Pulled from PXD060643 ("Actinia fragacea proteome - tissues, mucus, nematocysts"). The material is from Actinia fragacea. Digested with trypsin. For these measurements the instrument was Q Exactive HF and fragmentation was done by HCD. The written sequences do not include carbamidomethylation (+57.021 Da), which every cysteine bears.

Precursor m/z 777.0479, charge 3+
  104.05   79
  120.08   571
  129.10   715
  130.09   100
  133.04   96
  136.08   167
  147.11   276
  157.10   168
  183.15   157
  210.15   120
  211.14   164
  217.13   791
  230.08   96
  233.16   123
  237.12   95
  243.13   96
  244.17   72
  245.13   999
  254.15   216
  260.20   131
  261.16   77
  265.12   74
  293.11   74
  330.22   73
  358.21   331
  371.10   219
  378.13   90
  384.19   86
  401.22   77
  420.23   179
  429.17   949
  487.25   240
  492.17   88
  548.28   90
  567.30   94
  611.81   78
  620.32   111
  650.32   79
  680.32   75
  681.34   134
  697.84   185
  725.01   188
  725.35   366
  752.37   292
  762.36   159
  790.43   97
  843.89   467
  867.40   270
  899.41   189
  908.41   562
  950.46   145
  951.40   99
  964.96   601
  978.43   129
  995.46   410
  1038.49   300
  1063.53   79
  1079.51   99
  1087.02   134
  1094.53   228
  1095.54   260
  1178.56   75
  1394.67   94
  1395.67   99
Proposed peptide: (+43.01)-LPFIEYEGDKVQDANFCIK (prob. 75%)
Neutral mass: 2328.122 Da
Marked peaks: [(120.08, "immonium F"), (129.10, "a1"), (130.09, "y1-NH3"), (133.04, "immonium C(cam)"), (136.08, "immonium Y"), (147.11, "y1"), (157.10, "b1"), (217.13, "int. PF-CO"), (233.16, "int. FI-CO"), (243.13, "int. IE"), (245.13, "int. PF"), (254.15, "b2"), (260.20, "y2"), (261.16, "int. FI"), (265.12, "int. EY-CO"), (293.11, "int. EY"), (358.21, "int. PFI"), (401.22, "b3"), (420.23, "y3"), (429.17, "int. QDAN"), (487.25, "int. PFIE"), (567.30, "y4"), (611.81, "y10²⁺"), (650.32, "int. PFIEY"), (681.34, "y5"), (697.84, "y12²⁺"), (725.01, "y18³⁺"), (725.35, "y18³⁺+i"), (752.37, "y6"), (762.36, "y13²⁺"), (843.89, "y14²⁺"), (867.40, "y7"), (899.41, "y15-H2O²⁺"), (908.41, "y15²⁺"), (964.96, "y16²⁺"), (978.43, "y8-NH3"), (995.46, "y8"), (1038.49, "y17²⁺"), (1087.02, "y18²⁺"), (1094.53, "y9"), (1095.54, "y9+i"), (1394.67, "y12"), (1395.67, "y12+i")]